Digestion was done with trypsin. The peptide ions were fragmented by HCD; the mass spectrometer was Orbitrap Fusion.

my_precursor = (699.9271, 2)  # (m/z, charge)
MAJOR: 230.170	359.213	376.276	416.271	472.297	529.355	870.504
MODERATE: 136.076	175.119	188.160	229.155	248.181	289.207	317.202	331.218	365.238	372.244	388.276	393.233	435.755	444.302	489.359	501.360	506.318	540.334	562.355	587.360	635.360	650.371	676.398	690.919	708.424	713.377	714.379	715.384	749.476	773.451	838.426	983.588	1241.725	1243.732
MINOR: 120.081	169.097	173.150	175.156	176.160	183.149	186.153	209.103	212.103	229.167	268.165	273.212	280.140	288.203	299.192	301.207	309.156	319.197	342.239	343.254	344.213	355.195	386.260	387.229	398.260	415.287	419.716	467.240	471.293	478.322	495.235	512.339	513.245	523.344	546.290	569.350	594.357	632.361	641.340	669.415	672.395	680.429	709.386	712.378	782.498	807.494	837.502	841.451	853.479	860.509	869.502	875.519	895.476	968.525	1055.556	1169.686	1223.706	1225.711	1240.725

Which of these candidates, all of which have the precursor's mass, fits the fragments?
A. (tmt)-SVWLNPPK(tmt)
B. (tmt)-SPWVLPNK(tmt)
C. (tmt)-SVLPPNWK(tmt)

Candidate C, (tmt)-SVLPPNWK(tmt). The number of matched b and y ions is 4 for A, 3 for B and 12 for C.

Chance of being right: 0.99
Fragment matches:
- 230.170: whole tag
- 870.504: y5
- 416.271: b2
- 529.355: b3
- 376.276: y1
- 773.451: y4
- 317.202: b1
- 388.276: a2
- 435.755: y5^2
- 562.355: y2
- 501.360: a3
- 676.398: y3
- 983.588: y6
- 690.919: precursor-H2O^2
- 289.207: a1
- 398.260: b2-H2O
- 309.156: PPN internal
- 495.235: PPNW internal
- 387.229: y4^2
- 853.479: y5-NH3
- 837.502: b6